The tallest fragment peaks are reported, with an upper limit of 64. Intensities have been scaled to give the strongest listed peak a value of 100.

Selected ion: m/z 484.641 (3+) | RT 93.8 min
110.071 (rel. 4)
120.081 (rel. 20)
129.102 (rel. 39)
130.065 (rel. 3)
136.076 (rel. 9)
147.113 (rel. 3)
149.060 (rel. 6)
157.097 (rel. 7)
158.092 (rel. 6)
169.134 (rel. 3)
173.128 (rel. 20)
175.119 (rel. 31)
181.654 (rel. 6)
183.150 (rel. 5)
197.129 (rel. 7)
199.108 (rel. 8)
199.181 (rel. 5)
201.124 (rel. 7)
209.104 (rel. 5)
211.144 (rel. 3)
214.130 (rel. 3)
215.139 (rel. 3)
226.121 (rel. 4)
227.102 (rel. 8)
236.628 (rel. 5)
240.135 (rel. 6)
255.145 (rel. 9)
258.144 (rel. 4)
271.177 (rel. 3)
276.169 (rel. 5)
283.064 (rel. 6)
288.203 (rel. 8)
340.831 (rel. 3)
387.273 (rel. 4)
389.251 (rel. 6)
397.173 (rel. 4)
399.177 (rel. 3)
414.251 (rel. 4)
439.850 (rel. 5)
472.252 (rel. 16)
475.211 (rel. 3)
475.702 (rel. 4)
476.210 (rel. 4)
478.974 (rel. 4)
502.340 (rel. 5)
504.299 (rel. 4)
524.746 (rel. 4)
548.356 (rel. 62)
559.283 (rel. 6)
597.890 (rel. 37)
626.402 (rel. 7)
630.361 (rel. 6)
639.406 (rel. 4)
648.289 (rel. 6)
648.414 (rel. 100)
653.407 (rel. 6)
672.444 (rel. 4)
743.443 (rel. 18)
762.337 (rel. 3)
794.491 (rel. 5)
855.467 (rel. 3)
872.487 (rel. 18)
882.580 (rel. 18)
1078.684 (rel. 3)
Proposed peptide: GVTVGRPLGLLLTR
Estimated confidence: near certain
Modified residues: none
Formula: C65H118N20O17
Calculated monoisotopic mass: 1450.8984 Da
Share of listed intensity explained: 61%
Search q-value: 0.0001
Protein's organism: Mycobacterium tuberculosis
Measured neutral mass: 1450.901 Da
Order taken from the database: G1-V2, G5-R6, P7-L8, G9-L10
Identified fragments: 129.102 -> a2; 157.097 -> b2; 158.092 -> y1-NH3; 173.128 -> internal VT-CO; 175.119 -> y1; 183.150 -> internal PL-CO; 197.129 -> internal LT-H2O; 201.124 -> internal VT; 211.144 -> internal PL; 214.130 -> internal GR; 215.139 -> internal LT; 240.135 -> b3-H2O; 258.144 -> b3; 276.169 -> y2; 389.251 -> y3; 478.974 -> prec-NH3³⁺; 502.340 -> y4; 548.356 -> y10²⁺; 597.890 -> y11²⁺; 639.406 -> b13²⁺; 648.414 -> y12²⁺; 672.444 -> y6; 882.580 -> y8; 1078.684 -> y10-NH3

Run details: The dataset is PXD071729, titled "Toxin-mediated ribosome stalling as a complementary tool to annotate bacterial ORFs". Sample from Mycobacterium tuberculosis H37Rv. Enzymatic digestion was performed using trypsin. What were the spectra measured on? Orbitrap Eclipse.